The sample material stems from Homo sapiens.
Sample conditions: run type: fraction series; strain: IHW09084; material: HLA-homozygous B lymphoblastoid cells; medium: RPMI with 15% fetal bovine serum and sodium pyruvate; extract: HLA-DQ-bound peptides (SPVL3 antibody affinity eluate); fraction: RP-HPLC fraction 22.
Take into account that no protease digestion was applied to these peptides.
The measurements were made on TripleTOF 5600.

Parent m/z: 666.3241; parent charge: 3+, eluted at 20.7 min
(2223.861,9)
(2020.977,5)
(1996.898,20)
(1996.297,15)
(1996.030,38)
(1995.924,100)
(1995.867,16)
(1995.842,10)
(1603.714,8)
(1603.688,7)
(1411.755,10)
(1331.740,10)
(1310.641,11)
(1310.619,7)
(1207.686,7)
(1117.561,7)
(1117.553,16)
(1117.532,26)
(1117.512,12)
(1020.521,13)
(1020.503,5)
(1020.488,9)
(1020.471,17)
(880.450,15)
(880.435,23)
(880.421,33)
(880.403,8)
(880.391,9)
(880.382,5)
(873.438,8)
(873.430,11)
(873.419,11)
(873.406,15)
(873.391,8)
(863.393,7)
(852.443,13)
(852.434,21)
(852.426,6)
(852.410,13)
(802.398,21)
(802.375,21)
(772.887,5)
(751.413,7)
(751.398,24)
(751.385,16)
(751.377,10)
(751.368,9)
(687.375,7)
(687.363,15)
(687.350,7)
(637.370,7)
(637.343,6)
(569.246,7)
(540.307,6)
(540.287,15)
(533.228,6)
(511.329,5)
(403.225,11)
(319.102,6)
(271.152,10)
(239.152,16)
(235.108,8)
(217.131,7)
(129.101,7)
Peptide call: VRYFANEPFADFHRVE
Probability correct: 0.99
Next best: n/a
Share of listed intensity explained: 23%
Protein's organism: Homo sapiens
Measured neutral mass: 1995.950 Da
Stretches of unproven order: V1-A5, R14-E16
Fragment ions: 239.152 b2-NH3, 403.225 y3, 540.287 y4, 637.343 b5, 687.363 y5, 751.385 b6, 802.375 y6, 852.434 a7, 863.393 b7-NH3, 873.419 y7, 880.435 b7, 1020.488 y8, 1117.553 y9, 1310.619 b11